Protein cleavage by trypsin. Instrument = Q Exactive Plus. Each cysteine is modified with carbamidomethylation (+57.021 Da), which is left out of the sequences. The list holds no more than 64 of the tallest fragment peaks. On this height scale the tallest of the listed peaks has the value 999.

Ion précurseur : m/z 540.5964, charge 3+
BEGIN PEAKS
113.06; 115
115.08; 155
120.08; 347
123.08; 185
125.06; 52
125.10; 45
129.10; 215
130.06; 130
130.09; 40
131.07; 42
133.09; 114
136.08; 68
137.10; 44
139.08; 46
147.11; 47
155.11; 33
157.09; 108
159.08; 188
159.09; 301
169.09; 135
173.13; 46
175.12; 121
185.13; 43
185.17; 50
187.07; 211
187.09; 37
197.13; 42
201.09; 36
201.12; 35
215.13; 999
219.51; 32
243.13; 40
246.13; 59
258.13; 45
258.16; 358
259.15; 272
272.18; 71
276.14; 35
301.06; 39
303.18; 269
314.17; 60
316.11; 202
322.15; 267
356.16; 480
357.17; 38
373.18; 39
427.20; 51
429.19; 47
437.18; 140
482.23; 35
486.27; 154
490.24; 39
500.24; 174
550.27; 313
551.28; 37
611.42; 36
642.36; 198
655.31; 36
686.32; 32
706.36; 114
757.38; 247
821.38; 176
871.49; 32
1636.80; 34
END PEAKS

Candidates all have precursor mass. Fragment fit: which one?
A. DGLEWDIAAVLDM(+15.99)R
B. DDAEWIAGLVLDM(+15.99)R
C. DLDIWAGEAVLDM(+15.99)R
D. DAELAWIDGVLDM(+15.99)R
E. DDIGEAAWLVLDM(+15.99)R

Final answer: D, DAELAWIDGVLDM(+15.99)R. How many b and y ions match? 4 for A, 4 for B, 4 for C, 11 for D and 4 for E.

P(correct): 99%
Marked peaks:
  258.16 y2-CH4SO
  550.27 y4
  159.09 W immonium
  322.15 y2
  757.38 y7-CH4SO
  187.07 b2
  316.11 b3
  642.36 y6-CH4SO
  159.08 a2
  821.38 y7
  500.24 b5
  486.27 y4-CH4SO
  437.18 y3
  175.12 y1
  706.36 y6
  314.17 internal AEL
  429.19 b4
  373.18 y3-CH4SO
  686.32 b6